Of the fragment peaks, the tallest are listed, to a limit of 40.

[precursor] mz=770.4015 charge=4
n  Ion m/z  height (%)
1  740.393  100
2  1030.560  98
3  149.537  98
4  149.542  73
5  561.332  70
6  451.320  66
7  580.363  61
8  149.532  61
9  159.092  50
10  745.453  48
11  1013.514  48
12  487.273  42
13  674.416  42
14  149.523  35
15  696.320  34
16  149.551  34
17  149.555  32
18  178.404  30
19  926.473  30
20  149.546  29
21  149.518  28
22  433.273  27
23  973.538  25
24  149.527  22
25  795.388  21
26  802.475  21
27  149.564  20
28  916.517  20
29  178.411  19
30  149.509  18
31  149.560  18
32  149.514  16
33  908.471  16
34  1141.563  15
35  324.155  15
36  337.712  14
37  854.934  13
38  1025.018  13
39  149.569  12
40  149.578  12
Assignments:
- 451.320: y1+
- 580.363: y2+
- 740.393: y3+
- 926.473: y4+
- 1013.514: y5+
- 1141.563: y6+
- 1025.018: y15++
- 433.273: b1+
- 561.332: b2+
- 674.416: b3+
- 745.453: b4+
- 802.475: b5+
- 916.517: b6+
- 973.538: b7+
- 1030.560: b8+
- 908.471: y4-H2O+
- 854.934: y12-NH3++
- 324.155: internal PPE
- 159.092: imm W
Leading candidate: [+304.2071]-QQLAGNGGPPEGSLDVLQSWC[+57.0215]EK[+304.2071]
Confidence: almost certain, 99%
Alternatives: none
Theoretical neutral mass: 3077.5737 Da; Share of listed intensity explained: 54%; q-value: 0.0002

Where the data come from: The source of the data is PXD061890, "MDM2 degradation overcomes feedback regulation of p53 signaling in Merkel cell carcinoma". Derived from Homo sapiens. Digestion protease: trypsin. Fragment spectra were generated by HCD and measured on Orbitrap Fusion Lumos.